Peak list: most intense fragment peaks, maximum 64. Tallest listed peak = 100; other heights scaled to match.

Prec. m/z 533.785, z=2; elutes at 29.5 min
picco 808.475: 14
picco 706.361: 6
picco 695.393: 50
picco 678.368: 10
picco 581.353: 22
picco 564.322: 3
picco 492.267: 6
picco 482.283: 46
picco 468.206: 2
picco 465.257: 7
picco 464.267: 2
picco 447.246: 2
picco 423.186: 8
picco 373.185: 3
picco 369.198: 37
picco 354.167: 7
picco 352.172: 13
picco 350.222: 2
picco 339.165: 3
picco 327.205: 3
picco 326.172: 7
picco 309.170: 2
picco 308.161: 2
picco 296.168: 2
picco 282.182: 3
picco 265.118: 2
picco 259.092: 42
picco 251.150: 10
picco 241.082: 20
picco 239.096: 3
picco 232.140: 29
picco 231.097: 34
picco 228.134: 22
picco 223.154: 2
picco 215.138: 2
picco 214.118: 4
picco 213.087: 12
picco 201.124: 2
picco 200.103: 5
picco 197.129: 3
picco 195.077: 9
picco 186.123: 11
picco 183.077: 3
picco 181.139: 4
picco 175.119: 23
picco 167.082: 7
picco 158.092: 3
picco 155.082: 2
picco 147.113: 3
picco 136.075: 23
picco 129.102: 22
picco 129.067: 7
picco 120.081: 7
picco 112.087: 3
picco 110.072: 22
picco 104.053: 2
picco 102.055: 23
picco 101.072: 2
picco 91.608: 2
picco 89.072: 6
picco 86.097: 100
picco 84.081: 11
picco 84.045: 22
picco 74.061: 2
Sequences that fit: {"EEINVLHGR": "very high"}
Mods: none
Molecular formula: C45H75N15O15
Calculated mass: 1065.5567 Da
Bond coverage: 7 of 8
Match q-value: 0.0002
Source protein: Fibroleukin (FGL2, Q14314)
Location: 149-157
Taxon: Homo sapiens
Annotation:
84.045 → immonium E-18
86.097 → immonium L/I
102.055 → a1
110.072 → immonium H
112.087 → immonium R-17
158.092 → y1-17
175.119 → y1
186.123 → int(NV-28)
214.118 → int(NV)
223.154 → int(LH-28)
228.134 → int(IN)
231.097 → a2
232.140 → y2
241.082 → b2-18
251.150 → int(LH)
259.092 → b2
327.205 → int(INV)
352.172 → y3-17
354.167 → b3-18
369.198 → y3
465.257 → y4-17
468.206 → b4-18
482.283 → y4
564.322 → y5-17
581.353 → y5
678.368 → y6-17
695.393 → y6
808.475 → y7

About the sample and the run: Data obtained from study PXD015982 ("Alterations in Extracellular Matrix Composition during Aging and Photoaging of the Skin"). Sample origin: Homo sapiens. Recorded for this sample: material: skin, forearm (sun-exposed). Proteolysis was carried out with trypsin. Data acquired on LTQ Orbitrap Velos.